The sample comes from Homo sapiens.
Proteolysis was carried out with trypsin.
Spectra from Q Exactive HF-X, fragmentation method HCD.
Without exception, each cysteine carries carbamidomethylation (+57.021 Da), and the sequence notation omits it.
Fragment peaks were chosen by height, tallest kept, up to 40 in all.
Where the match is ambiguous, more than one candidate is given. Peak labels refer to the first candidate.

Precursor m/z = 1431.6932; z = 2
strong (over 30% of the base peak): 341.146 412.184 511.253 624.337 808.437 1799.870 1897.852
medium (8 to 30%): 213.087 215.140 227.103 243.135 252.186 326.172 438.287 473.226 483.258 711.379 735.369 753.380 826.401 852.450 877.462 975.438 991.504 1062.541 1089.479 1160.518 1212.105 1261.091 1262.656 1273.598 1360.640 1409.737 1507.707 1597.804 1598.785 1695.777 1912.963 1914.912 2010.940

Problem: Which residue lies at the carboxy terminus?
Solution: Residue: lysine (K).

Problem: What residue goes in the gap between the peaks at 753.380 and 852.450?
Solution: The difference is 99.070, which corresponds to valine (V), residue mass 99.068.

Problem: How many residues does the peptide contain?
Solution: Residues: 27.

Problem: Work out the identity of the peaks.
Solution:
* 213.087 = internal-PD
* 215.140 = a2
* 243.135 = b2
* 252.186 = y2
* 341.146 = internal-PDQ
* 412.184 = internal-PDQA
* 438.287 = y4
* 511.253 = internal-PDQAV
* 624.337 = internal-PDQAVI
* 711.379 = y7
* 735.369 = b7-H2O
* 753.380 = b7
* 808.437 = y8
* 852.450 = b8
* 877.462 = y9-H3PO4
* 975.438 = y9
* 991.504 = y10-H3PO4
* 1062.541 = y11-H3PO4
* 1089.479 = y10
* 1160.518 = y11
* 1212.105 = y24-H3PO4^2
* 1261.091 = y24^2
* 1262.656 = y13-H3PO4
* 1273.598 = y12
* 1360.640 = y13
* 1409.737 = y14-H3PO4
* 1507.707 = y14
* 1597.804 = y16-H3PO4
* 1695.777 = y16
* 1799.870 = y18-H3PO4
* 1897.852 = y18
* 1912.963 = y19-H3PO4
* 2010.940 = y19

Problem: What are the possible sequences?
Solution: ELVPDQAVISDSTFSLANS[Phospho]PGSESVTK[Label:2H(4)]
Match probability: 99%

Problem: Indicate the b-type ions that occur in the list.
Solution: b2, b7 and b8.

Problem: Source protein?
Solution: A-kinase anchor protein 13 (AKAP13, Q12802), residues 772 to 798.

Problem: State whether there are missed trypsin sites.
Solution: None were missed.